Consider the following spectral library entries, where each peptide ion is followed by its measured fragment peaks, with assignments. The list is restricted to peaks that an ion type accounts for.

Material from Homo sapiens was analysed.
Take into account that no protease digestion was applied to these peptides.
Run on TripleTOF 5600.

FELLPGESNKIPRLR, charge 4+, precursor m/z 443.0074
120.080|100 "F immonium"
249.125|48 "a2"
390.206|8 "b3"
422.913|52 "y11^3"
492.311|11 "y8^2"
498.299|14 "y13^3"
524.329|41 "y4-NH3"
541.354|34 "y4"
613.294|9 "PGESNK internal"
633.867|59 "y11^2"
637.416|20 "y5-NH3"
1112.651|14 "y9"
1151.675|8 "y10-H2O"
1169.663|34 "y10"
1249.718|12 "y11-NH3"
1379.788|15 "y12"
1492.921|28 "y13"
1621.932|8 "y14"
Chance of being right: 99%

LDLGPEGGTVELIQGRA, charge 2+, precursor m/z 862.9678
201.125|16 "a2"
229.116|20 "b2"
284.122|17 "GPE internal"
303.182|15 "y3"
397.210|18 "LGPE internal"
431.240|22 "y4"
544.313|38 "y5"
657.397|20 "y6"
663.854|14 "y13^2"
692.368|17 "y14^2"
748.909|14 "y15^2"
786.442|18 "y7"
885.517|15 "y8"
986.563|15 "y9"
1043.592|23 "y10"
1100.608|100 "y11"
1211.644|23 "y12-H2O"
1229.626|16 "y12"
1326.709|49 "y13"
1383.711|29 "y14"
Chance of being right: 99%